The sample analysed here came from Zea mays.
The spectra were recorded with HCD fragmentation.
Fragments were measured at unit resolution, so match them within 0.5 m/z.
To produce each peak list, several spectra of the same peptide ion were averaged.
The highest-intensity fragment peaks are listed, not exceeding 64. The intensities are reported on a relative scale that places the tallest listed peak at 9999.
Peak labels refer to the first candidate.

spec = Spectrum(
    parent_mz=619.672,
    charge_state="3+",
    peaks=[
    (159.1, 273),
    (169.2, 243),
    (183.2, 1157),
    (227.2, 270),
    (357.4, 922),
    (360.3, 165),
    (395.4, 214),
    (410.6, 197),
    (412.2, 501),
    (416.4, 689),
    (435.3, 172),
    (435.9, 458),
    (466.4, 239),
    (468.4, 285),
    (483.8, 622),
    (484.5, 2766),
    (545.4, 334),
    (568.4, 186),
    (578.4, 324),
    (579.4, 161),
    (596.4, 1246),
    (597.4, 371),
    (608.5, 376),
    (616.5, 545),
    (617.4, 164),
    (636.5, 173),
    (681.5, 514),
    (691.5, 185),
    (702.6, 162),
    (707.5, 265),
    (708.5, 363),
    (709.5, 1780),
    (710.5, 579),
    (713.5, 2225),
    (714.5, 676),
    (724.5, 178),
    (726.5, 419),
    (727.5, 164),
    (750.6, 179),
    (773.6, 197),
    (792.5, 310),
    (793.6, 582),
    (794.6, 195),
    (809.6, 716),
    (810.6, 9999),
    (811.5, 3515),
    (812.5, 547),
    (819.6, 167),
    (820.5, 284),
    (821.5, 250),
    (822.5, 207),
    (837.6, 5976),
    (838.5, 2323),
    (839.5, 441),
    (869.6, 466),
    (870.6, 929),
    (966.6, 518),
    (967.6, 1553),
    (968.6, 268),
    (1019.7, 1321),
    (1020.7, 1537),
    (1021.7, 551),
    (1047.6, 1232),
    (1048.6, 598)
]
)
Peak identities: 416.4 (y4); 545.4 (y5); 616.5 (y6); 713.5 (y7); 357.4 (y7++); 810.6 (y8); 1020.7 (y10); 596.4 (b4); 709.5 (b5); 837.6 (b6); 1047.6 (b8); 792.5 (y8-H2O); 793.6 (y8-NH3); 578.4 (b4-H2O); 820.5 (b6-NH3); 681.5 (a5); 1019.7 (a8); 597.4 (b4 iso1); 617.4 (y6 iso1); 710.5 (b5 iso1); 714.5 (y7 iso1); 794.6 (y8-NH3 iso1); 811.5 (y8 iso1); 838.5 (b6 iso1); 1021.7 (y10 iso1); 1048.6 (b8 iso1)
Leading candidate: ERFYLQPLPPAEAVAR
Certainty: 99%
Monoisotopic mass: 1855.9945 Da
Matched intensity: 70%
Protein match: Oxygen-evolving enhancer protein 3-2, chloroplastic (PSBQ2, Q41806)
Taxon: Zea mays
Order taken from the database: E1-Y4, P7-L8, A13-R16